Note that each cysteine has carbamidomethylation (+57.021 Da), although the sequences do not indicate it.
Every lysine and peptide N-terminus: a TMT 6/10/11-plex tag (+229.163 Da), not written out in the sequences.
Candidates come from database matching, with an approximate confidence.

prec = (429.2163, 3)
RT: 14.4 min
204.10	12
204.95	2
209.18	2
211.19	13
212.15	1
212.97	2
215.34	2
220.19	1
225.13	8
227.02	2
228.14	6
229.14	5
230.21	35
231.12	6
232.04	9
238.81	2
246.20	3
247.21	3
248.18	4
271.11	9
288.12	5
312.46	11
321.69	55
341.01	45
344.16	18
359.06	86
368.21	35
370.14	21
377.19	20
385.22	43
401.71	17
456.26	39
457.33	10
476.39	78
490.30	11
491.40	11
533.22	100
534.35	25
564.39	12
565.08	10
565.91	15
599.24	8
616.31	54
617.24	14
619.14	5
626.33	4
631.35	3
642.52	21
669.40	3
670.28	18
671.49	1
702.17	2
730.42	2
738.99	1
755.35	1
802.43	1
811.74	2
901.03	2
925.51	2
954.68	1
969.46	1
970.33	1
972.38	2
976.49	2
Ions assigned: 288.12 y2 +LR; 385.22 y3 +P; 456.26 y4 +A; 616.31 y5 +C; 377.19 y6(2+) +H; 476.39 b2 +MD; 533.22 b3 +G; 670.28 b4 +H; 599.24 y5-NH3; 271.11 y2-NH3 or y7(3+); 368.21 y3-NH3 or y6-H2O(2+); 457.33 y4 isotope; 534.35 b3 isotope; 617.24 y5 isotope
Proposed peptide: MDGHCAPLR, very high
Molecular formula: C50[13C]4H89N16[15N]O15S2; Matched intensity: 48%; Measured neutral mass: 1284.627 Da

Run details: Organism: Mus musculus. Digestion: trypsin. MS/MS acquired on Orbitrap Eclipse. Fragment masses are of low resolution, good to about 0.5 m/z.